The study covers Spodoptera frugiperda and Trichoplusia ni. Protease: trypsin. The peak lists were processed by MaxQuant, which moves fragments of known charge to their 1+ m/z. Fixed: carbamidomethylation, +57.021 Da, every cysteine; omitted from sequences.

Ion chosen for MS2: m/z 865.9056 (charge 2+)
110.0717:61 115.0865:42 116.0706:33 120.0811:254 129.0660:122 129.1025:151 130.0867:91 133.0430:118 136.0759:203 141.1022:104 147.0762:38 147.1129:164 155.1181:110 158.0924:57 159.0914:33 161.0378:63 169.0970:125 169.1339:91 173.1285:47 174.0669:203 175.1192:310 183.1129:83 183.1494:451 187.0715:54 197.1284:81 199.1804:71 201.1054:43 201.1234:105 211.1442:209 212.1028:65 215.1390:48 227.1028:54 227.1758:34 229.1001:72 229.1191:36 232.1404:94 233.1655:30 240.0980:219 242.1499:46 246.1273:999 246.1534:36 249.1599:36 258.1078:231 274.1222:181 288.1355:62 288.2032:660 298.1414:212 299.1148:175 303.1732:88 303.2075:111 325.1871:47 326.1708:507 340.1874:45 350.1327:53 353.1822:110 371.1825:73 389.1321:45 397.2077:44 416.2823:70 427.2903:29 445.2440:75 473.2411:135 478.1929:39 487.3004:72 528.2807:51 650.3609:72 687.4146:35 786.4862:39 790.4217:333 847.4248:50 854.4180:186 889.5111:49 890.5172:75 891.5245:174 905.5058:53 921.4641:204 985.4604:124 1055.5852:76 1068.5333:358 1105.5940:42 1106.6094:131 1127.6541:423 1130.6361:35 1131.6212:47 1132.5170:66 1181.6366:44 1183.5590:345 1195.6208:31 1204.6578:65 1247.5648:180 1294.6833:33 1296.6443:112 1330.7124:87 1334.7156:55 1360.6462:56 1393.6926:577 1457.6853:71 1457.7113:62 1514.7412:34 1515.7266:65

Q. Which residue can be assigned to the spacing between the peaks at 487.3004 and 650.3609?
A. Subtraction gives 163.0605, which matches the residue mass of tyrosine (Y) (163.0633).

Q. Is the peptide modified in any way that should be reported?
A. Yes. Present: oxidation on M9.

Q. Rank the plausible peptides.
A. CLPLDFMGM[+15.9949]YALAGR - firm

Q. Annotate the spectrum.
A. 175.1192 y1; 232.1404 y2; 303.1732 y3; 487.3004 y5; 650.3609 y6; 854.4180 y8; 985.4604 y9; 1132.5170 y10; 1247.5648 y11; 1360.6462 y12; 1457.6853 y13; 274.1222 b2; 158.0924 y1-NH3; 790.4217 y8-CH4SO; 921.4641 y9-CH4SO; 1068.5333 y10-CH4SO; 1183.5590 y11-CH4SO; 1296.6443 y12-CH4SO; 1393.6926 y13-CH4SO; 133.0430 a1; 246.1273 a2; 242.1499 LAG internal; 326.1708 PLD internal; 473.2411 PLDF internal; 120.0811 imm(F); 136.0759 imm(Y)

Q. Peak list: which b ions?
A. b2.

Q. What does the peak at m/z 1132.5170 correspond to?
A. The peak at m/z 1132.5170 is y10: the last 10 residues (FMGMYALAGR), charge 1+.

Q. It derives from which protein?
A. Sister chromatid cohesion protein PDS5 homolog B isoform X1 (LOC118277747, A0A9R0ER79, Spodoptera frugiperda), residues 935 to 949 (not unique: other genes encoding it, 2).